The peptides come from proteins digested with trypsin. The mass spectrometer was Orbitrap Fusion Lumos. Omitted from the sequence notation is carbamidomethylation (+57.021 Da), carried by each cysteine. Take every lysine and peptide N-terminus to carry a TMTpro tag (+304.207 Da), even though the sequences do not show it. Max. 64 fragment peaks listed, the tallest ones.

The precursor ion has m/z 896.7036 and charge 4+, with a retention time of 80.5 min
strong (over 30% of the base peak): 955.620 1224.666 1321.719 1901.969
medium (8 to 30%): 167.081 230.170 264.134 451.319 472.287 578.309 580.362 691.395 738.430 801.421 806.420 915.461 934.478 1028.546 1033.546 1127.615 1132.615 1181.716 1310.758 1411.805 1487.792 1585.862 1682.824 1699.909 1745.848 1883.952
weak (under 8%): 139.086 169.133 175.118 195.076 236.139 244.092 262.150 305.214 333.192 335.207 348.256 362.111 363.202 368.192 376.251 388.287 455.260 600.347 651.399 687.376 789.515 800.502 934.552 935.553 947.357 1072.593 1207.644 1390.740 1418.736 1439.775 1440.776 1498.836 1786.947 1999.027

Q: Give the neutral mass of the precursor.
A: 3582.785 Da, obtained as 4 × (m/z − 1.00728).

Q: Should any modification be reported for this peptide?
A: Yes (phosphorylation on S15).

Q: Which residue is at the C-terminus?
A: Arginine [R].

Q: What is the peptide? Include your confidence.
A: AFKPEETSSNSDPPS(+79.97)PPVLNNSQPLSR
ID confidence: 99%
Next best: none

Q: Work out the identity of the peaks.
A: [(175.118, "y1+"), (262.150, "y2+"), (472.287, "y4+"), (600.347, "y5+"), (687.376, "y6+"), (801.421, "y7+"), (915.461, "y8+"), (1028.546, "y9+"), (1127.615, "y10+"), (1224.666, "y11+"), (1321.719, "y12+"), (1682.824, "y15+"), (376.251, "b1+"), (955.620, "b3+"), (1181.716, "b5+"), (1310.758, "b6+"), (1411.805, "b7+"), (1498.836, "b8+"), (1585.862, "b9+"), (1699.909, "b10+"), (1786.947, "b11+"), (1901.969, "b12+"), (1999.027, "b13+"), (455.260, "y4-NH3+"), (1207.644, "y11-NH3+"), (1390.740, "y13-H3PO4+"), (1487.792, "y14-H3PO4+"), (1883.952, "b12-H2O+"), (348.256, "a1+"), (362.111, "internal PPS(+79.97)"), (305.214, "tag ion")]

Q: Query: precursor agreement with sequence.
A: By calculation the m/z is 896.7036, which means an error of 0.0 ppm.